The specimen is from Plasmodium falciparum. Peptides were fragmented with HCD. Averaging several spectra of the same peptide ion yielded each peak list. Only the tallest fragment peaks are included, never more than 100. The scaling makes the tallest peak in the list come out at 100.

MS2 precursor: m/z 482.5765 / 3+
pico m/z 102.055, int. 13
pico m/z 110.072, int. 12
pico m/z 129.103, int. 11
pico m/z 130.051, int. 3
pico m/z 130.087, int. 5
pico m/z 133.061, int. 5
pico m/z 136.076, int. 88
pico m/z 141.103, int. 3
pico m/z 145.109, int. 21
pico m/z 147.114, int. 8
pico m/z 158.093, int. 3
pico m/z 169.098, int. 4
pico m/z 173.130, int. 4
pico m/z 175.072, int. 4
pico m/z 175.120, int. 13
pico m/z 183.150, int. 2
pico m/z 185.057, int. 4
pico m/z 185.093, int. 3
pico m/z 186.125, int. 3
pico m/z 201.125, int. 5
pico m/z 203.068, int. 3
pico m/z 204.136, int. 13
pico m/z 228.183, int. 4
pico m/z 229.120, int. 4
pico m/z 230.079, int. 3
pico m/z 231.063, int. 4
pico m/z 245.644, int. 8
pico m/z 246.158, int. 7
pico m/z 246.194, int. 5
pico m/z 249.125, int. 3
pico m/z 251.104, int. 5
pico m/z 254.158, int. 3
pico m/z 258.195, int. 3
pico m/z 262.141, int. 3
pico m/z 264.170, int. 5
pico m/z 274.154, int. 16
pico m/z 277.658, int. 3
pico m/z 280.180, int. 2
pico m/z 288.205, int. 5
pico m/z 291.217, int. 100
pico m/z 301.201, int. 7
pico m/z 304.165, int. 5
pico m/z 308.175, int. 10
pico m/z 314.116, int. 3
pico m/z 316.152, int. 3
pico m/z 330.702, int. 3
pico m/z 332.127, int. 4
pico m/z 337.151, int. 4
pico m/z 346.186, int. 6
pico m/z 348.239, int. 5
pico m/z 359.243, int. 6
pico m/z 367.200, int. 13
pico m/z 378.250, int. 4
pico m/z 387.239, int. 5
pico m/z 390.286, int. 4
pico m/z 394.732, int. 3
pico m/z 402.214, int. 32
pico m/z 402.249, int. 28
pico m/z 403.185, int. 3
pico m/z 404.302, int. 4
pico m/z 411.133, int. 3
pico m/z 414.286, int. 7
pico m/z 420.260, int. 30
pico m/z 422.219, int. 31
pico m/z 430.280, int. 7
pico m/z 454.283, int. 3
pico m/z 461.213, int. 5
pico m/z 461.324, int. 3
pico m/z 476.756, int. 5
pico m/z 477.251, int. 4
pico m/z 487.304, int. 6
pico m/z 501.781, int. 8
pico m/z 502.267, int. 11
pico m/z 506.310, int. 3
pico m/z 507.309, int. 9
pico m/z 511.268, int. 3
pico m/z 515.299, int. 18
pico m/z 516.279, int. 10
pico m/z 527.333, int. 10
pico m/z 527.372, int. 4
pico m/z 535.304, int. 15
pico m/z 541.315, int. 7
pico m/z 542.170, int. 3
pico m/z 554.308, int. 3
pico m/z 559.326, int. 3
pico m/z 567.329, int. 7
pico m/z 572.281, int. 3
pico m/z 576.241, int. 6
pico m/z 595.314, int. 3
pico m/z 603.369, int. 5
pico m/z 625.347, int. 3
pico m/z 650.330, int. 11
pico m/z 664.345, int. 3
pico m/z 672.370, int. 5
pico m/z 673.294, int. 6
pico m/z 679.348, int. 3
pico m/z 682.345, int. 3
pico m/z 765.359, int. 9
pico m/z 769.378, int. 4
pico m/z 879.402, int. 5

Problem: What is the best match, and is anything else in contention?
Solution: (+144.10)-YNIDDNFEK(+144.10), very strong

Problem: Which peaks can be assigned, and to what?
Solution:
  102.055 E immonium
  136.076 Y immonium
  145.109 intact tag
  201.125 internal ID-CO
  203.068 internal DD-CO
  229.120 internal ID
  230.079 internal DN
  231.063 internal DD
  280.180 a1
  291.217 y1
  308.175 b1
  402.249 y2-H2O
  420.260 y2
  422.219 b2
  507.309 a3
  535.304 b3
  567.329 y3
  650.330 b4
  664.345 y4-NH3
  765.359 b5
  879.402 b6